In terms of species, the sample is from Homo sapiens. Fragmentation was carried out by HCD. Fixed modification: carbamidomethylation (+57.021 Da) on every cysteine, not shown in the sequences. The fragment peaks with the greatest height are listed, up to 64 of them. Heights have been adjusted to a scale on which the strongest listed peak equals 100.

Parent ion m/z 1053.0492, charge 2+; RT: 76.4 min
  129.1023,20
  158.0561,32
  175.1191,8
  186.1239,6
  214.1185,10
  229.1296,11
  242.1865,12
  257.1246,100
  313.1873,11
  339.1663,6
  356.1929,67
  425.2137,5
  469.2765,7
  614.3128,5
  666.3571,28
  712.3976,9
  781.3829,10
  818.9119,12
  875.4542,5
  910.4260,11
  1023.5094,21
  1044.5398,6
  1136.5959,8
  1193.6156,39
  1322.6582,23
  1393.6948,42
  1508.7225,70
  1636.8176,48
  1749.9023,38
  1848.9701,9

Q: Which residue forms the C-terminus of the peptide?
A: Arginine, symbol R.

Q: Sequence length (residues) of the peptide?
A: Peptide length = 18 residues.

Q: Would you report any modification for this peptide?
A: Yes, it carries carbamylation on the N-terminus.

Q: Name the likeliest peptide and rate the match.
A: (carb)-NVVLKDAEGILEDLQSYR
ID confidence: 0.99

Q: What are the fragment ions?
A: b2+ = 257.1246, y13+ = 1508.7225, b3+ = 356.1929, y14+ = 1636.8176, y12+ = 1393.6948, y10+ = 1193.6156, y15+ = 1749.9023, b1+ = 158.0561, y5+ = 666.3571, y11+ = 1322.6582, y8+ = 1023.5094, y14++ = 818.9119, internal LK = 242.1865, y7+ = 910.4260, a2+ = 229.1296, y6+ = 781.3829, b6+ = 712.3976, y16+ = 1848.9701, y1+ = 175.1191, y9+ = 1136.5959, b4+ = 469.2765, prec-NH3++ = 1044.5398, b3-NH3+ = 339.1663, y3+ = 425.2137, y15++ = 875.4542

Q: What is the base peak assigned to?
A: The peak at m/z 257.1246 is b2+: the first 2 residues (NV), charge 1+.